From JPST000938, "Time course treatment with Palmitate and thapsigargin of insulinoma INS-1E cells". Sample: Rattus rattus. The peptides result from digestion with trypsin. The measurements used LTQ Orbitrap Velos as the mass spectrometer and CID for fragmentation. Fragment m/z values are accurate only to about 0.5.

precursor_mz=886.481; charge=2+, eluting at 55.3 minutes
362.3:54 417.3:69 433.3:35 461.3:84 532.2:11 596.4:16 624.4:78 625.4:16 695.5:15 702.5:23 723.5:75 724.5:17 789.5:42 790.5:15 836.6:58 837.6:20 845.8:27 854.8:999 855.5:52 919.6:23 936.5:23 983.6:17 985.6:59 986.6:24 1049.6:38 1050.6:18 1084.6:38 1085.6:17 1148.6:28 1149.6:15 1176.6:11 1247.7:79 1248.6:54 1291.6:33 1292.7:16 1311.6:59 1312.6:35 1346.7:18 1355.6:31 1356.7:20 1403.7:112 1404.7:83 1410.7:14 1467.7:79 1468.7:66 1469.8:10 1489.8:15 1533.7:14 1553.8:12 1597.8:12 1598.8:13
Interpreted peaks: 362.3 = b1+, 417.3 = y3+, 433.3 = a2+, 461.3 = b2+, 596.4 = a3+, 624.4 = b3+, 625.4 = b3+ iso1, 702.5 = y6+, 723.5 = b4+, 724.5 = b4+ iso1, 789.5 = y7+, 790.5 = y7+ iso1, 836.6 = b5+, 837.6 = b5+ iso1, 936.5 = y8+, 983.6 = b6+, 1049.6 = y9+, 1050.6 = y9+ iso1, 1148.6 = y10+, 1149.6 = y10+ iso1, 1311.6 = y11+, 1312.6 = y11+ iso1, 1355.6 = b10+, 1356.7 = b10+ iso1
Top candidate: [iTRAQ8plex]-GVYVLM[Oxidation]SGLDLER - almost certain
Molecular formula: C71[13C]7H130N19[15N]O24S; Calculated mass: 1770.9493 Da; Cleavages seen: 8 of 12; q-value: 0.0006